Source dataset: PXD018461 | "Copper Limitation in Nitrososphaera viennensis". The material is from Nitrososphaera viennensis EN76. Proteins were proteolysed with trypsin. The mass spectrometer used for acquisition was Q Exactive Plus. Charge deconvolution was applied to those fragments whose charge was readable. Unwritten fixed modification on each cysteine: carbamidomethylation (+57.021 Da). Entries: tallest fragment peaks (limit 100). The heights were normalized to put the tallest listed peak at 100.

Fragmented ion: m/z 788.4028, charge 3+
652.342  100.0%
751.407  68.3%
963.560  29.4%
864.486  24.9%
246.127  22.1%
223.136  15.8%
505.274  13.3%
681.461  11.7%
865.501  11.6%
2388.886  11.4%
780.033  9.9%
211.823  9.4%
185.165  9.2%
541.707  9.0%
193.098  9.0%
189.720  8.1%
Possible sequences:
- GYMDAYKLEESIVIVFTQTR, 0.90
Modified residues: none; Molecular formula: C107H167N25O33S; Monoisotopic mass: 2362.1879 Da; Mass error: -0.6 ppm; Explained intensity: 67%; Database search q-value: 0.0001; Protein match: Uncharacterized protein (NVIE_022030, A0A060HIR4); Residues: 268-287; Species: Nitrososphaera viennensis; Order taken from the database: G1-I12, T17-R20
Peak labels: y4 505.27, y5 652.34, y6 751.41, y7 864.49, y8 963.56, a2 193.10